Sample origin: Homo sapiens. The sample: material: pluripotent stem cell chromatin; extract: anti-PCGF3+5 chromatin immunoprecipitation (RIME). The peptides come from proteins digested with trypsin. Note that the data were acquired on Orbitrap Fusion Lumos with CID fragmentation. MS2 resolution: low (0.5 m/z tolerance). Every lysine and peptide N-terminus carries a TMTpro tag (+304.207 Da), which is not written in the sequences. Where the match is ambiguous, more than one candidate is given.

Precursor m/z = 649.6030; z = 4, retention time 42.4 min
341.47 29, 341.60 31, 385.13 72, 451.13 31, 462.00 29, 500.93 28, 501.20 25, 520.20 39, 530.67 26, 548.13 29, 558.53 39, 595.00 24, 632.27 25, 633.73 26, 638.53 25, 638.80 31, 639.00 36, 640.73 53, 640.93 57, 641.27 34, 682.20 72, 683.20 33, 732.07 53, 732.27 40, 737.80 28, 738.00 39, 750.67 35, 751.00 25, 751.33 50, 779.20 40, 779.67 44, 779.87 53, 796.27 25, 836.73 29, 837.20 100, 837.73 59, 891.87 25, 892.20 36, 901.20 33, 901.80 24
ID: M(ox)VMIQDGPQNTGADKPLR, probability 55%; or MVM(ox)IQDGPQNTGADKPLR, probability 35%
Source protein: Far upstream element-binding protein 1 (FUBP1, Q96AE4)
Location: 219-236
Protein's organism: Homo sapiens
Observed mass: 2594.383 Da
Interpreted peaks (best match):
341.47 29 [n/a], 341.60 31 [n/a], 385.13 72 [y3], 451.13 31 [n/a], 462.00 29 [n/a], 500.93 28 [n/a], 501.20 25 [y11+++], 520.20 39 [n/a], 530.67 26 [n/a], 548.13 29 [n/a], 558.53 39 [y13+++], 595.00 24 [n/a], 632.27 25 [n/a], 633.73 26 [n/a], 638.53 25 [y9++], 638.80 31 [n/a], 639.00 36 [n/a], 640.73 53 [n/a], 640.93 57 [n/a], 641.27 34 [n/a], 682.20 72 [n/a], 683.20 33 [n/a], 732.07 53 [n/a], 732.27 40 [n/a], 737.80 28 [n/a], 738.00 39 [n/a], 750.67 35 [n/a], 751.00 25 [n/a], 751.33 50 [y11++], 779.20 40 [n/a], 779.67 44 [n/a], 779.87 53 [y12++], 796.27 25 [n/a], 836.73 29 [n/a], 837.20 100 [y13++], 837.73 59 [n/a], 891.87 25 [n/a], 892.20 36 [n/a], 901.20 33 [y14++], 901.80 24 [n/a]